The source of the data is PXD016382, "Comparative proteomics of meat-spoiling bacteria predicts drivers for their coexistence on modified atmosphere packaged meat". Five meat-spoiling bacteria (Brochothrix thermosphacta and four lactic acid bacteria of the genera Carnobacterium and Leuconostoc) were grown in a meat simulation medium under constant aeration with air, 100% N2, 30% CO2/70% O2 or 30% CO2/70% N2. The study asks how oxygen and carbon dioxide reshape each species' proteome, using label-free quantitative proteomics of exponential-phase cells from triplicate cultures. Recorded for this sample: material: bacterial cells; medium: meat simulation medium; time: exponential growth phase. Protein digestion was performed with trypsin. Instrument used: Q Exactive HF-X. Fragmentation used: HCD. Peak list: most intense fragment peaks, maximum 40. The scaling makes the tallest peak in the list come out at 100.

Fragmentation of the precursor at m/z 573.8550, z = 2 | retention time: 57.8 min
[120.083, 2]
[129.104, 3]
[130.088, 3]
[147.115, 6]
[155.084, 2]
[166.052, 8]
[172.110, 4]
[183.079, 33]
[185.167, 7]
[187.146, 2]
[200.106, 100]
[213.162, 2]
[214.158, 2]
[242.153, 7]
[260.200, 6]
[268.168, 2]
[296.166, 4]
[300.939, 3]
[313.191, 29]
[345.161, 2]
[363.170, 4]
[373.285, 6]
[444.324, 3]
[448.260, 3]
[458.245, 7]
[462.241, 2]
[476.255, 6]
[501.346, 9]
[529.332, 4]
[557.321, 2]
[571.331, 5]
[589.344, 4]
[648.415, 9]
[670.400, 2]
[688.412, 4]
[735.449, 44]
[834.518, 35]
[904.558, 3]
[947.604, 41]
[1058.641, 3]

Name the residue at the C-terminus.
Residue: lysine (K).

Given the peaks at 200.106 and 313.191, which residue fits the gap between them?
A gap of 113.085 fits leucine or isoleucine (L/I), residue mass 113.084.

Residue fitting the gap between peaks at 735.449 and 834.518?
The interval measures 99.069 and matches valine (V), residue mass 99.068.

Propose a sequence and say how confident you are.
AQLVSFGALLK
Estimated probability: 99%

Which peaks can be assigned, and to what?
y1 at 147.115, y2 at 260.200, y3 at 373.285, y4 at 444.324, y5 at 501.346, y6 at 648.415, y7 at 735.449, y8 at 834.518, y9 at 947.604, b2 at 200.106, b3 at 313.191, y1-H2O at 129.104, y1-NH3 at 130.088, y10-NH3 at 1058.641, y10-H2O(2+) at 529.332, b2-NH3 at 183.079, b3-NH3 at 296.166, a2 at 172.110, int(LV-CO) at 185.167, int(LV) at 213.162, int(QL-CO) at 214.158, int(QL) at 242.153, int(SFGA) at 363.170, Imm-F at 120.083

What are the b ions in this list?
b2 and b3.